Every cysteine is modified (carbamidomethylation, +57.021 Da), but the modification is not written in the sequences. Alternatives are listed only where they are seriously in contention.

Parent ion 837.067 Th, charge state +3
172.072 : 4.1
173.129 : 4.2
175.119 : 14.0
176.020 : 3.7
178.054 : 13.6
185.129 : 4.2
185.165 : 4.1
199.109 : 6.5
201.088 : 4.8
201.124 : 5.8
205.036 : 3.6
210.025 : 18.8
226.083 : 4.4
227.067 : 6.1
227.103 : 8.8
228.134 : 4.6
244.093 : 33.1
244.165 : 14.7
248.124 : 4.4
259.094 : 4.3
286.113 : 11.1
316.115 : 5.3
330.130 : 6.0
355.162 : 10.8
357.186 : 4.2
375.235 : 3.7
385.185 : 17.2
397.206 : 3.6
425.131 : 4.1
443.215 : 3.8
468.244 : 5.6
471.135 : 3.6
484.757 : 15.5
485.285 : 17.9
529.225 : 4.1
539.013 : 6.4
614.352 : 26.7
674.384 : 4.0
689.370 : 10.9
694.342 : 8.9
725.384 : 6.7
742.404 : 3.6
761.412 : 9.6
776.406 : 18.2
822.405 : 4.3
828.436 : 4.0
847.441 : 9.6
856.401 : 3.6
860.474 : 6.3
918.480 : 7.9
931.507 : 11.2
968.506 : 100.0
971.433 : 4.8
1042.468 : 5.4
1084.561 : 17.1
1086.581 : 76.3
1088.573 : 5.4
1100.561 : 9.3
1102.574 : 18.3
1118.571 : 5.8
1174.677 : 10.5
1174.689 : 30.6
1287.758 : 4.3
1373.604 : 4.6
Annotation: y8 (968.51), y5 (614.35), y8++ (484.76), internal-PEQ (355.16), internal-PEQPLE (694.34), y6-NH3 (725.38), b3 (330.13), internal-IPEQ (468.24), b10 (1042.47), internal-AED (316.12), b9 (971.43), b2 (259.09), b4 (443.22), b8 (856.40), internal-DAIP (397.21), y6 (742.40)
Peptide call: EEAIADNLDAAEDAIPEQPLEQK 0.90
Elemental formula: C106H169N27O43; Cleavages seen: 9 of 22; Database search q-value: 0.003; Taxon: Saccharomyces cerevisiae; Measured neutral mass: 2508.179 Da; Peptide ends: one end was not made by the enzyme

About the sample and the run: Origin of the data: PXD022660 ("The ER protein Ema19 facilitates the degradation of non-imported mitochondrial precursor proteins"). Species in the dataset: Chlamydomonas reinhardtii and Saccharomyces cerevisiae. Protease for the digest: trypsin. Instrument | Q Exactive HF. Where isotope peaks gave a fragment's charge, it was converted to its singly charged m/z.